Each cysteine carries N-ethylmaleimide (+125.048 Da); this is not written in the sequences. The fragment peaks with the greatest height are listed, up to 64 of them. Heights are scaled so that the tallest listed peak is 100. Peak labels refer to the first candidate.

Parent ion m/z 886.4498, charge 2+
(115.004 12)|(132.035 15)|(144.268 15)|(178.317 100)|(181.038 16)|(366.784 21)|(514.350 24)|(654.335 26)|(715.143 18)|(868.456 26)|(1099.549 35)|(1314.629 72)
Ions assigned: y6 = 654.335, y8 = 868.456, y11 = 1099.549, y14 = 1314.629
Match: ALSSVGSASGSTLASHSPR
Confidence: weak, 60%
Alternatives: nothing close
Precursor neutral mass: 1770.885 Da

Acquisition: Species listed for the study: Yarrowia lipolytica and Rhodotorula toruloides. Experimental condition: strain: IFO0880; material: cells; method: label-free data-dependent acquisition, Orbitrap Fusion Lumos. Digestion of the proteins employed trypsin. Fragmentation: HCD.